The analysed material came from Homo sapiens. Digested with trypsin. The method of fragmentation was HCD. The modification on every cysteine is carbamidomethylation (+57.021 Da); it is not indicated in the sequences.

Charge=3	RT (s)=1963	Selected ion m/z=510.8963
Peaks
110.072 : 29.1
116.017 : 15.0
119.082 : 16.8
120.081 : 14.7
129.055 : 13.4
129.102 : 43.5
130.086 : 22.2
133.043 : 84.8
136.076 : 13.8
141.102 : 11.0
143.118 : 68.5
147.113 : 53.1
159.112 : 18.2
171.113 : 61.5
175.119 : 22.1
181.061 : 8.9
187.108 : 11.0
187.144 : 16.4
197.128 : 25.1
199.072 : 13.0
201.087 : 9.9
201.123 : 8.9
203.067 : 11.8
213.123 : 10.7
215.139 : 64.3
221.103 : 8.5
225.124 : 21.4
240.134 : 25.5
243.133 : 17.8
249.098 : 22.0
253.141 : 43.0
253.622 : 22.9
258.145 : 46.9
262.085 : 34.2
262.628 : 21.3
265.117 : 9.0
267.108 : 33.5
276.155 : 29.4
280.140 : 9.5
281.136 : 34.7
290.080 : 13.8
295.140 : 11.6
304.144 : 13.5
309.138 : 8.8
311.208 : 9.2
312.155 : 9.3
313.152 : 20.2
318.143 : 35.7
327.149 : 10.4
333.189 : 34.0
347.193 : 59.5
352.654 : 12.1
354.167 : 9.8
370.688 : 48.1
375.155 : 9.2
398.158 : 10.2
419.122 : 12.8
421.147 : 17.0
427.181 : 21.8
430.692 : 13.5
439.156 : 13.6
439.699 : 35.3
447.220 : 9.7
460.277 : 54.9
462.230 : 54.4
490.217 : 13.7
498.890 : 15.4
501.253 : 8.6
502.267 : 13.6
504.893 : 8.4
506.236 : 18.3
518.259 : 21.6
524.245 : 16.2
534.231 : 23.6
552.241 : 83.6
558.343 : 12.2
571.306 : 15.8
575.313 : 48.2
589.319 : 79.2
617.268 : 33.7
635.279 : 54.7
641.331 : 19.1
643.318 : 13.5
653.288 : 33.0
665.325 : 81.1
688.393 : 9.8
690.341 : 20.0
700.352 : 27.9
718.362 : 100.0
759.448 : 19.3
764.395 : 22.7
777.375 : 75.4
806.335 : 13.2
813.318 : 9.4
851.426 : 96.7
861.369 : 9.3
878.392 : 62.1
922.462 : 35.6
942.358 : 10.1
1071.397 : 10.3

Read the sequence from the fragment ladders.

Precursor m/z 510.8963, charge 3+, neutral mass 1529.667 Da.

From a start of water plus a proton (19.018), the y ions read from the C-terminal end:
y1 147.113: +128.095 = K
y2 276.155: +129.042 = E
y3 347.193: +71.038 = A
y4 460.277: +113.084 = L/I
y5 589.319: +129.042 = E
y6 718.362: +129.043 = E
y7 878.392: +160.030 = C(+57.02)
What remains between the final y ion and the whole peptide (MH+)? 652.28 = a gap of unknown composition

b series, N-terminal residue first, counted from a proton (1.007):
b2 267.108: +266.101 = a gap that fits E + H (order open)
b4 439.156: +172.048 = a gap that fits D + G (order open)
b5 552.241: +113.085 = L/I
b6 653.288: +101.047 = T
b7 813.318: +160.030 = C(+57.02)
b8 942.358: +129.040 = E
b9 1071.397: +129.039 = E

What the steps support is (266.101 Da)(172.048 Da)LTCEELAEK; they leave the rest open. Any L could be I.

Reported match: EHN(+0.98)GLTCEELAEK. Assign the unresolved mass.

266.101: EH, 266.102 by calculation
172.048: N(+0.98)G, 172.048 by calculation
Calculated mass 1529.667 Da; observed 1529.667 Da.

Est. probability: 99%
Peak assignments: 110.072: imm H | 129.102: y1-H2O | 130.086: y1-NH3 | 133.043: imm C(cam) | 147.113: y1 | 249.098: b2-H2O | 258.145: y2-H2O | 267.108: b2 | 276.155: y2 | 318.143: b6-H2O++ | 327.149: b6++ | 347.193: y3 | 398.158: b7-H2O++ | 419.122: int. CEE | 421.147: b4-H2O | 430.692: y7-H2O++ | 439.156: b4 | 439.699: y7++ | 460.277: y4 | 504.893: precursor-H2O+++ | 524.245: a5 | 534.231: b5-H2O | 552.241: b5 | 571.306: y5-H2O | 589.319: y5 | 635.279: b6-H2O | 653.288: b6 | 700.352: y6-H2O | 718.362: y6 | 813.318: b7 | 861.369: y7-NH3 | 878.392: y7 | 942.358: b8 | 1071.397: b9